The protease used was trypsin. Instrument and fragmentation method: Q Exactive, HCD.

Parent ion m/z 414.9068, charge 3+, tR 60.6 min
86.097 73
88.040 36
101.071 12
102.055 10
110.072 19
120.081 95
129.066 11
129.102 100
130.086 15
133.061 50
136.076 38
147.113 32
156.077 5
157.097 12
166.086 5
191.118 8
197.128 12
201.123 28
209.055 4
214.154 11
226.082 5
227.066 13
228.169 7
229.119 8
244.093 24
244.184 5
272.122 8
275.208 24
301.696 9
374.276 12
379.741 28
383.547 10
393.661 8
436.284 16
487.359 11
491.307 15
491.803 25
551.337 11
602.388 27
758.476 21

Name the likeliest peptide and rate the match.
1. DQQLGVDLVKK (99%)

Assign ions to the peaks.
Imm-L/I at 86.097, a1 at 88.040, Imm-Q at 101.071, y1-H2O at 129.102, y1-NH3 at 130.086, y1 at 147.113, int. GV at 157.097, int. DL-CO at 201.123, b2-H2O at 226.082, b2-NH3 at 227.066, int. VK at 228.169, int. DL at 229.119, b2 at 244.093, y4^2 at 244.184, int. GVD at 272.122, y2 at 275.208, y5^2 at 301.696, y3 at 374.276, y7^2 at 379.741, y8^2 at 436.284, y4 at 487.359, y9-H2O^2 at 491.307, y9-NH3^2 at 491.803, y5 at 602.388, y7 at 758.476